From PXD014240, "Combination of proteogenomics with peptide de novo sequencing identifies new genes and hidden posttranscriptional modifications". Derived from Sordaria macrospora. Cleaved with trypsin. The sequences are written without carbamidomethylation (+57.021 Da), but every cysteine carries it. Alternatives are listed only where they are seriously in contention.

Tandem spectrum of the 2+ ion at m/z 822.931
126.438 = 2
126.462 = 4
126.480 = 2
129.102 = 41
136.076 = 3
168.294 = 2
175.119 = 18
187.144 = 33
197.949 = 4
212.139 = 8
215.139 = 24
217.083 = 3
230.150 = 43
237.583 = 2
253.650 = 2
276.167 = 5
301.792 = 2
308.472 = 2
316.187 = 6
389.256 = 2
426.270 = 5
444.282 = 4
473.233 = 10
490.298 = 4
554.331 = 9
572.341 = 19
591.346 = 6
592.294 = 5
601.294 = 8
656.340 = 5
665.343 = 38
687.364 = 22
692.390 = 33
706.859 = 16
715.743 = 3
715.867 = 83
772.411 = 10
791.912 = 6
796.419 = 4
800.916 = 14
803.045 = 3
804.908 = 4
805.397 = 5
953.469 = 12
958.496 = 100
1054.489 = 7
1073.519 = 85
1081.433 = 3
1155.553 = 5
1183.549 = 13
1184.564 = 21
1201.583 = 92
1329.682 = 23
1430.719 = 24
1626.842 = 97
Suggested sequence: TLTKQDHETTTLTR
Confidence: 99%
Alternative assignments: none
PTMs: none | Chemical formula: C68H117N21O26 | Calculated monoisotopic mass: 1643.8479 Da | Matched intensity: 77% | Bonds covered: 12 of 13 | Source protein: SKT5 protein (SMACR_03533, A0A8S9A2K7) | Residues: 468-481 | Organism: Sordaria macrospora | Stretches of unproven order: H7-E8
Annotation: 175.12 is y1 | 276.17 is y2 | 389.26 is y3 | 490.30 is y4 | 591.35 is y5 | 692.39 is y6 | 958.50 is y8 | 1073.52 is y9 | 1201.58 is y10 | 601.29 is y10++ | 1329.68 is y11 | 665.34 is y11++ | 1430.72 is y12 | 715.87 is y12++ | 772.41 is y13++ | 215.14 is b2 | 316.19 is b3 | 444.28 is b4 | 572.34 is b5 | 687.36 is b6 | 953.47 is b8 | 1155.55 is b10 | 1184.56 is y10-NH3 | 592.29 is y10-H2O++ | 656.34 is y11-H2O++ | 706.86 is y12-H2O++ | 426.27 is b4-H2O | 554.33 is b5-H2O | 187.14 is a2 | 212.14 is internal-TK-H2O | 230.15 is internal-TK | 473.23 is internal-TKQD